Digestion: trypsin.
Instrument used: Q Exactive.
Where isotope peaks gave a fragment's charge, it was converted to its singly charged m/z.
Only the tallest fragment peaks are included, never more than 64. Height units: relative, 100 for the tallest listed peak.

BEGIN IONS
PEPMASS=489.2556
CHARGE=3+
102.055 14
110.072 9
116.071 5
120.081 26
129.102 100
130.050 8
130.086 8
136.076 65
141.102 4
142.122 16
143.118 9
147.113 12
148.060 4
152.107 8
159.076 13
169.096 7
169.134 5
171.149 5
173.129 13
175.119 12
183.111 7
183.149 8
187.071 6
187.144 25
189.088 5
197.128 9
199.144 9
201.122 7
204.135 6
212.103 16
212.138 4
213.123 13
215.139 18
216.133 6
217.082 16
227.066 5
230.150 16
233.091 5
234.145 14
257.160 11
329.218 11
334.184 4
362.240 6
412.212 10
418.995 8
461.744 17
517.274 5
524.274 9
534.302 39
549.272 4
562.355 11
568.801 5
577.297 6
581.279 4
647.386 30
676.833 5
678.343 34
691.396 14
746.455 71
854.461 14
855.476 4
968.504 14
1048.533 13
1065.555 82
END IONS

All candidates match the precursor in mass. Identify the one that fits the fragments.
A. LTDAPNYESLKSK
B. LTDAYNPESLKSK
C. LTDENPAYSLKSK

LTDAPNYESLKSK, labeled A.

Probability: 0.99
Fragment ions: 102.055 (immonium E); 129.102 (y(1)-H2O); 130.086 (y(1)-NH3); 136.076 (immonium Y); 147.113 (y(1)); 187.144 (a(2)); 197.128 (b(2)-H2O); 215.139 (b(2)); 216.133 (y(2)-H2O); 234.145 (y(2)); 329.218 (int. SLK); 362.240 (y(3)); 524.274 (y(9)-H2O^2+); 562.355 (y(5)); 568.801 (y(10)^2+); 676.833 (y(12)^2+); 691.396 (y(6)); 854.461 (y(7)); 968.504 (y(8)); 1048.533 (y(9)-NH3); 1065.555 (y(9))